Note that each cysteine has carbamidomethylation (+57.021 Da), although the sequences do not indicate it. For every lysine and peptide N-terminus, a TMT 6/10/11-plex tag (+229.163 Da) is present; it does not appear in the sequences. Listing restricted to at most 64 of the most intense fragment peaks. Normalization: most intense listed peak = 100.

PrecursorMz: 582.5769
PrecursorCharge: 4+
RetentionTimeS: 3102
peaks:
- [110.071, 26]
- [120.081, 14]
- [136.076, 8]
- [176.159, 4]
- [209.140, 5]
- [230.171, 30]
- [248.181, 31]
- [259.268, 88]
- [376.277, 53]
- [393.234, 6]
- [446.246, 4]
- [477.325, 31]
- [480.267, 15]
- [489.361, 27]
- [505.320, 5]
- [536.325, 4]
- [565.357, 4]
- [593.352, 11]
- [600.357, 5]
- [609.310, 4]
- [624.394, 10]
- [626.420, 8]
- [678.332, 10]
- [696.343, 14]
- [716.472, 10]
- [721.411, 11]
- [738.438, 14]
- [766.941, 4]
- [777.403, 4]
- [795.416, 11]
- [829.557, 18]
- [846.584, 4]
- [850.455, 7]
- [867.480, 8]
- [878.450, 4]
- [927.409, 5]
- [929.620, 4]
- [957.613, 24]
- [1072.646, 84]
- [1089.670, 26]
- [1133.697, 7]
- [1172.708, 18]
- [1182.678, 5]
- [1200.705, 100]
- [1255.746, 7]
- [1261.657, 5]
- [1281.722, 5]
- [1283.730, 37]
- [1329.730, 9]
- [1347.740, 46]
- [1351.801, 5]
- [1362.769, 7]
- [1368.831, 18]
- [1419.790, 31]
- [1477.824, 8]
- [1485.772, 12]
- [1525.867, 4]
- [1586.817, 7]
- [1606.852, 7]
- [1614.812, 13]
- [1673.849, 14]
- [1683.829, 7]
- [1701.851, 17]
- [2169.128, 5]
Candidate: KEIQDQM(+15.99)IENFTK
Reliability: 99%
Mods: oxidation on M7 | Formula: C94[13C]12H174N21[15N]3O31S | Precursor error: -1.1 ppm | Intensity explained: 47% | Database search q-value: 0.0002 | Neutral mass: 2326.278 Da | Stretches of unproven order: K1-E2
Matched peaks:
120.081 → imm(F)
230.171 → whole tag
376.277 → y1
477.325 → y2
624.394 → y3
716.472 → b2
721.411 → y4-NH3
738.438 → y4
829.557 → b3
850.455 → y5-NH3
867.480 → y5
929.620 → a4
957.613 → b4
1072.646 → b5
1172.708 → a6
1200.705 → b6
1329.730 → b7-H2O
1347.740 → b7
1525.867 → b9-CH4SO

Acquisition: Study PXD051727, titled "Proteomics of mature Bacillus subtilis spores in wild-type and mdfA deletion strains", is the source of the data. Taxon: Bacillus subtilis PY79. Conditions of this sample: strain: PY79; material: mature spores; extract: high pH reversed-phase peptide fraction; fraction: 4. Protease used: trypsin. Instrument used: Orbitrap Fusion.